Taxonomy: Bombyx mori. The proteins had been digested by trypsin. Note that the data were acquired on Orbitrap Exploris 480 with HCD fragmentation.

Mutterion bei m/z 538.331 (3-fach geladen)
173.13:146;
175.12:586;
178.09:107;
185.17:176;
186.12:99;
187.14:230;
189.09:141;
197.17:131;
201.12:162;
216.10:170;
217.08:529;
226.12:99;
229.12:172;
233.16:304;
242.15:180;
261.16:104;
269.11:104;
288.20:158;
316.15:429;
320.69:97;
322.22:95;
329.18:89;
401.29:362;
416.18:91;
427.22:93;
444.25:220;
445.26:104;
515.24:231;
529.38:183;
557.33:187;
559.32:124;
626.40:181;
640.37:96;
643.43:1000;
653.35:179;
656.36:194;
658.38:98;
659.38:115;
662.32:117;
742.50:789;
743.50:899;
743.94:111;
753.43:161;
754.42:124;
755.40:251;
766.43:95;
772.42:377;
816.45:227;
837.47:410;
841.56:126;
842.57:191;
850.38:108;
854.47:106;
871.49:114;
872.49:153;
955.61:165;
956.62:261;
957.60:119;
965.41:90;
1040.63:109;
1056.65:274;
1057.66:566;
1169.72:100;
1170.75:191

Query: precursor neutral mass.
Mass (neutral) 1611.971 Da, computed as (m/z − 1.00728) × 3.

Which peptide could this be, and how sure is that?
KSEVITNVVNKLIR (prob. 99%)

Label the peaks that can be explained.
y5+ 643.43; y6+ 742.50; y1+ 175.12; internal SE 217.08; internal SEV 316.15; b7+ 772.42; y3+ 401.29; y9+ 1056.65; b7-NH3+ 755.40; b4+ 444.25; b5+ 557.33; y4+ 529.38; y5-NH3+ 626.40; internal EV 229.12; internal TN 216.10; y8+ 955.61; internal EV-CO 201.12; y2+ 288.20; internal SE-CO 189.09; y7+ 841.56; b8+ 871.49; b6+ 658.38; b6-H2O++ 320.69; b6-H2O+ 640.37; y5++ 322.22; b4-NH3+ 427.22; internal ITN 329.18

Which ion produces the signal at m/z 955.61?
The m/z 955.61 peak is y8+, meaning the last 8 residues (NVVNKLIR), charge 1+.

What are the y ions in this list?
y1, y2, y3, y4, y5, y6, y7, y8 and y9.